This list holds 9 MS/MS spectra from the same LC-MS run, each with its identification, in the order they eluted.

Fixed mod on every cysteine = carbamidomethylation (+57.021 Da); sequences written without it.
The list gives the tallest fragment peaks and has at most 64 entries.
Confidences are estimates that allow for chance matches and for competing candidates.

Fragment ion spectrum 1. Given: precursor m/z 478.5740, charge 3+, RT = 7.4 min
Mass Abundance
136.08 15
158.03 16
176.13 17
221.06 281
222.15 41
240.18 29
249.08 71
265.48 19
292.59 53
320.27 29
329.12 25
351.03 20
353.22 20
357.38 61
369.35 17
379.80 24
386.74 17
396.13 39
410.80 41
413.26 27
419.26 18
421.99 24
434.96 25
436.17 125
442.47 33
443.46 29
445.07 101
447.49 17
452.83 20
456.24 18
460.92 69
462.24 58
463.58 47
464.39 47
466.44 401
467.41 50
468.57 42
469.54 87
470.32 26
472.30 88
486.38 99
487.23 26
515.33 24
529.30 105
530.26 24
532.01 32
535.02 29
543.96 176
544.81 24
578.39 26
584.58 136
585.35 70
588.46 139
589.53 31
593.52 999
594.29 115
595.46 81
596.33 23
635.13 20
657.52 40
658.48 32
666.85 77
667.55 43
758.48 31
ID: TFVDEEERRPR 0.99
Fragment annotation: 593.52 = y9++ | 543.96 = y8++ | 584.58 = y4 | 445.07 = y10+++ | 486.38 = y7++ | 421.99 = y6++

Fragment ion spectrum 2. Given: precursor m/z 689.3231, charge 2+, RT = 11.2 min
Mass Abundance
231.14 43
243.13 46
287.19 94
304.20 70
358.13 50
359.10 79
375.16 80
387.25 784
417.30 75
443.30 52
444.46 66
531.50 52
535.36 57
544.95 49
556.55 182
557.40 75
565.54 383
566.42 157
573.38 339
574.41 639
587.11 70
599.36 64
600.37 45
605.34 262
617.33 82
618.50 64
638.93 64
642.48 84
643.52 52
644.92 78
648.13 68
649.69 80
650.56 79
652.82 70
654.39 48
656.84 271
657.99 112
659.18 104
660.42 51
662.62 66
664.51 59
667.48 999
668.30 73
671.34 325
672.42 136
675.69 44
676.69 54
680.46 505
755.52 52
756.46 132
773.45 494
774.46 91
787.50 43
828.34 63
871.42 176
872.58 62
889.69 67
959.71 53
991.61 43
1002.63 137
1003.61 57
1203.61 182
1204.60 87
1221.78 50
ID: TEQMDAELRER 0.99
Fragment annotation: 387.25 = y6++ | 574.41 = y9++ | 680.46 = precursor-H2O++ | 773.45 = y6 | 565.54 = y9-H2O++ | 573.38 = y4 | 605.34 = b5 | 1203.61 = b10 | 871.42 = y7-NH3 | 1002.63 = y8-NH3 | 756.46 = y6-NH3 | 287.19 = y2-NH3 | 774.46 = y6 iso1 | 1204.60 = b10 iso1 | 359.10 = b3 | 304.20 = y2 | 638.93 = y10++ | 872.58 = y7-NH3 iso1 | 1003.61 = y8-NH3 iso1 | 755.52 = y6-H2O | 443.30 = y3-NH3 | 231.14 = b2

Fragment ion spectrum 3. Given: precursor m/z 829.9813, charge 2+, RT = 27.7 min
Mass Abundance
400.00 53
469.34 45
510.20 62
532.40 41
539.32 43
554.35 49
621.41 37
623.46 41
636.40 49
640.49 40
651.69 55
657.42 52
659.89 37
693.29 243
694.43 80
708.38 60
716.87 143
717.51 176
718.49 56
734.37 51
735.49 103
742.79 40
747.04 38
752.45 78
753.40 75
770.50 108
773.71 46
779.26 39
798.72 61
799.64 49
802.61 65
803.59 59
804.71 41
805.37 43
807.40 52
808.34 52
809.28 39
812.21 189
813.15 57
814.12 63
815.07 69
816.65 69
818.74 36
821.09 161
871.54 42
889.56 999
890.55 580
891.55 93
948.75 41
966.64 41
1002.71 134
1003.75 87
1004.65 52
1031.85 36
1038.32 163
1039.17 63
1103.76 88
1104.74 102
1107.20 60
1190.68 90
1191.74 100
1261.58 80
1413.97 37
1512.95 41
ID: LLNQSTLPVGPHGVVK 0.99
Fragment annotation: 889.56 = y9 | 890.55 = y9 iso1 | 693.29 = y7 | 821.09 = precursor-H2O++ | 716.87 = y14++ | 1002.71 = y10 | 770.50 = b7 | 1190.68 = y12 | 1103.76 = y11 | 1003.75 = y10 iso1 | 694.43 = y7 iso1 | 752.45 = b7-H2O | 657.42 = b6 | 636.40 = y6 | 773.71 = y15++ | 469.34 = b4 | 871.54 = y9-H2O | 1512.95 = b15 | 966.64 = b9 | 640.49 = b6-NH3 | 1413.97 = b14 | 659.89 = y13++

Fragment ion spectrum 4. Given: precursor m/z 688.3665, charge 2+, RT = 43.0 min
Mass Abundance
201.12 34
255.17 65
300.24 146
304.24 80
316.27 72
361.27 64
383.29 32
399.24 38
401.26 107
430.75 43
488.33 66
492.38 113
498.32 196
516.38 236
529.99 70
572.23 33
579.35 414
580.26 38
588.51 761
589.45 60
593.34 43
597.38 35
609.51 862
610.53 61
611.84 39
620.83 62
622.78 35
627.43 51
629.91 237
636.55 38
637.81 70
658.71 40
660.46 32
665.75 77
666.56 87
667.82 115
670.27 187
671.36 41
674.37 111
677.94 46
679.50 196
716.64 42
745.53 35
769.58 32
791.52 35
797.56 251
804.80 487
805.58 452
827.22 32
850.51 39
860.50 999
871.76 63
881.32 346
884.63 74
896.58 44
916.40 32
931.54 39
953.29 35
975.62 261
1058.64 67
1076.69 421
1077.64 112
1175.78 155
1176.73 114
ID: SLVTDPALSMSRV 0.99
Fragment annotation: 860.50 = y8 | 588.51 = y11++ | 1076.69 = y10 | 579.35 = y5 | 975.62 = y9 | 797.56 = b8 | 629.91 = b12++ | 516.38 = b5 | 679.50 = precursor-H2O++ | 498.32 = b5-H2O | 1175.78 = y11 | 300.24 = b3 | 1176.73 = y11 iso1 | 492.38 = y4 | 1077.64 = y10 iso1 | 674.37 = y6-H2O | 401.26 = b4 | 666.56 = b7-H2O | 884.63 = b9 | 1058.64 = y10-H2O | 361.27 = y3 | 580.26 = y5 iso1 | 745.53 = y7-H2O | 201.12 = b2 | 383.29 = b4-H2O | 769.58 = a8

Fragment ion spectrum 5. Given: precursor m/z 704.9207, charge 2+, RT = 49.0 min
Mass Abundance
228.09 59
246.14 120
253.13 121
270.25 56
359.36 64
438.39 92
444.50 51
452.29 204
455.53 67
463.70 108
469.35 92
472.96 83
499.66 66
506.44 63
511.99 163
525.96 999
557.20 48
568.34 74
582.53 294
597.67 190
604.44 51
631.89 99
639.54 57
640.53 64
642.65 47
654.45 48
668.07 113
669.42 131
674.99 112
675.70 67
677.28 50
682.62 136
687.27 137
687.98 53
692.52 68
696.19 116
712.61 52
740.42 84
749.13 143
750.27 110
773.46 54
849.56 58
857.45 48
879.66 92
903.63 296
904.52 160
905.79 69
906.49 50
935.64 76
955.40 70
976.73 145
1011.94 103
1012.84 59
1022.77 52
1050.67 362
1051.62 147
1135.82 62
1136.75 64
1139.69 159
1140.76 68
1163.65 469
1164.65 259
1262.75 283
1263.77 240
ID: LRYPPIYFIVK 0.99
Fragment annotation: 525.96 = b8++ | 1163.65 = b9 | 1050.67 = b8 | 903.63 = b7 | 582.53 = b9++ | 1262.75 = b10 | 1164.65 = b9 iso1 | 1263.77 = b10 iso1 | 452.29 = b7++ | 904.52 = b7 iso1 | 1139.69 = y9 | 1051.62 = b8 iso1 | 976.73 = y8 | 669.42 = y5 | 253.13 = b2-NH3 | 246.14 = y2 | 696.19 = precursor-H2O++ | 631.89 = b10++ | 879.66 = y7 | 740.42 = b6 | 1140.76 = y9 iso1 | 359.36 = y3 | 506.44 = y4 | 270.25 = b2

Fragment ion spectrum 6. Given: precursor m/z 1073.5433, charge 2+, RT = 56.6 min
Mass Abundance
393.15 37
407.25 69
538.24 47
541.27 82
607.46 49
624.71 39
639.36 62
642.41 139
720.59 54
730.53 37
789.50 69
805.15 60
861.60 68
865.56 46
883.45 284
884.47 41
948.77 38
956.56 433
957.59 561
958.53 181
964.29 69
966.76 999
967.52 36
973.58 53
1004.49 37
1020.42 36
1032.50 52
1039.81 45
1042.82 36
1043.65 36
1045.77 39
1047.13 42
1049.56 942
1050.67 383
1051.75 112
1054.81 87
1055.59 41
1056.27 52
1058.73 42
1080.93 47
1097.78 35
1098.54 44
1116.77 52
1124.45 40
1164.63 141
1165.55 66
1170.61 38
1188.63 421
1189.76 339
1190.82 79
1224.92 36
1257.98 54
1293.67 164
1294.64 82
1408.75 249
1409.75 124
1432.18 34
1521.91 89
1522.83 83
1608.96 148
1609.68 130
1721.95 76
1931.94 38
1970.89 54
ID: TLPLLSIDEDPYFTHTQR 0.99
Fragment annotation: 966.76 = y16++ | 1049.56 = y8 | 957.59 = y16-H2O++ | 1050.67 = y8 iso1 | 1408.75 = y11 | 1293.67 = y10 | 1608.96 = y13 | 1164.63 = y9 | 642.41 = y5 | 1409.75 = y11 iso1 | 1521.91 = y12 | 1522.83 = y12 iso1 | 541.27 = y4 | 1294.64 = y10 iso1 | 1721.95 = y14 | 407.25 = b4-H2O | 789.50 = y6 | 861.60 = y14++ | 1165.55 = y9 iso1 | 805.15 = y13++ | 720.59 = b7-H2O | 1032.50 = y8-NH3 | 607.46 = b6-H2O | 538.24 = b5 | 1931.94 = y16 | 1097.78 = b10

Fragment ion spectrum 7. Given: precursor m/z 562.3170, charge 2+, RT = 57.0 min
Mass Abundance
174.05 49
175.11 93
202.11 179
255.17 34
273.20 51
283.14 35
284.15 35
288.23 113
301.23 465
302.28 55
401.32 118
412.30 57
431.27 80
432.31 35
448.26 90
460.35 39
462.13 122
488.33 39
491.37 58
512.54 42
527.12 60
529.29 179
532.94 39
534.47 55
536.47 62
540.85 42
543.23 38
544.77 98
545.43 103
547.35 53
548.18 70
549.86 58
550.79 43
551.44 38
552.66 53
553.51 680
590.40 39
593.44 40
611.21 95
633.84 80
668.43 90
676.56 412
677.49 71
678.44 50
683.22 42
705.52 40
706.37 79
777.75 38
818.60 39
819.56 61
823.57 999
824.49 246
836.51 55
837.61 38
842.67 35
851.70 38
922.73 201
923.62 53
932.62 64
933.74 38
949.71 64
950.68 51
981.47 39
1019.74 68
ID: NSVFFQLLR 0.99
Fragment annotation: 823.57 = y6 | 553.51 = precursor-H2O++ | 301.23 = b3 | 676.56 = y5 | 824.49 = y6 iso1 | 922.73 = y7 | 202.11 = b2 | 529.29 = y4 | 462.13 = y7++ | 401.32 = y3 | 288.23 = y2 | 175.11 = y1 | 448.26 = b4 | 431.27 = b4-NH3 | 706.37 = b6-NH3 | 677.49 = y5 iso1 | 932.62 = b8-NH3 | 412.30 = y6++ | 836.51 = b7 | 923.62 = y7 iso1 | 273.20 = a3 | 174.05 = a2 | 837.61 = b7 iso1 | 933.74 = b8-NH3 iso1 | 284.15 = b3-NH3 | 283.14 = b3-H2O

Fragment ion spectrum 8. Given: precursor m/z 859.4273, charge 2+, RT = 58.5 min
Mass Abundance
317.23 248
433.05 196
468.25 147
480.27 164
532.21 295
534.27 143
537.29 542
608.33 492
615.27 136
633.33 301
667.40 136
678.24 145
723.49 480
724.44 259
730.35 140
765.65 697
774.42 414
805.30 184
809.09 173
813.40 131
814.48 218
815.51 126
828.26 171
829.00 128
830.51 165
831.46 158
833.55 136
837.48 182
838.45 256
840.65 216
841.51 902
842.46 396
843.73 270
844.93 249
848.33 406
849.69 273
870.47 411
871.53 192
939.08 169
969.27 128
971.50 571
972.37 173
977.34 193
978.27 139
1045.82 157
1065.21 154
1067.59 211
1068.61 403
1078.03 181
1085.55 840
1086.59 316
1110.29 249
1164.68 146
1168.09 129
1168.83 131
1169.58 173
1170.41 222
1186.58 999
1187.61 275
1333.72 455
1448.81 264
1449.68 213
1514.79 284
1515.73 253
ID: AVVDFTNTFDAGYLGK 0.99
Fragment annotation: 1186.58 = y11 | 1085.55 = y10 | 971.50 = y9 | 537.29 = y5 | 608.33 = y6 | 723.49 = y7 | 1333.72 = y12 | 774.42 = y14++ | 870.47 = y8 | 848.33 = b8 | 1086.59 = y10 iso1 | 633.33 = b6 | 532.21 = b5 | 1514.79 = b14 | 1187.61 = y11 iso1 | 1448.81 = y13 | 724.44 = y7 iso1 | 1515.73 = b14 iso1 | 317.23 = y3 | 1449.68 = y13 iso1 | 871.53 = y8 iso1 | 972.37 = y9 iso1 | 1169.58 = y11-NH3 | 830.51 = b8-H2O | 480.27 = y4 | 730.35 = b7-NH3 | 615.27 = b6-H2O | 667.40 = y12++

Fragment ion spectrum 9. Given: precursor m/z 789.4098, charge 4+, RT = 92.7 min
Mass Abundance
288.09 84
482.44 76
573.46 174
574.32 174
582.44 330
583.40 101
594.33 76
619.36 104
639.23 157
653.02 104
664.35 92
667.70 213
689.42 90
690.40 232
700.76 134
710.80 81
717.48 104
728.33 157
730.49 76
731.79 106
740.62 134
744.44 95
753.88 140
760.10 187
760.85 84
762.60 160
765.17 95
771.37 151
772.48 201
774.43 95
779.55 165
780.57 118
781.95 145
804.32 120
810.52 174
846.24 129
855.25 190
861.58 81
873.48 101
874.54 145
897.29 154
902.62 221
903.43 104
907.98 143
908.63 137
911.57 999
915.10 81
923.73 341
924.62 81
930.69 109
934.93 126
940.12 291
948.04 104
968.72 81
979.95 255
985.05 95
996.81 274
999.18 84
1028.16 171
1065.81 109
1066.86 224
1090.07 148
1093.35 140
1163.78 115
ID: DAENLAAMHAELILDTLGIPIYTDSALQR 0.90
Fragment annotation: 911.57 = b17++ | 582.44 = y10++ | 940.12 = b18++ | 996.81 = b19++ | 690.40 = b13++ | 855.25 = b16++ | 574.32 = y5 | 804.32 = b15++ | 1163.78 = y10 | 774.43 = y14++ | 689.42 = y6

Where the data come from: Material from Trypanosoma brucei brucei TREU927 was analysed. Reduction (TCEP), alkylation (iodoacetamide), Lys-C and trypsin digestion, Sep-Pak tC18 cleanup; LC-MS/MS on LTQ Orbitrap Elite, 120,000 resolution MS1, ion trap fragmentation. Proteins were subjected to digestion with trypsin. Acquired on LTQ Orbitrap Elite. Fragments were measured at unit resolution, so match them within 0.5 m/z.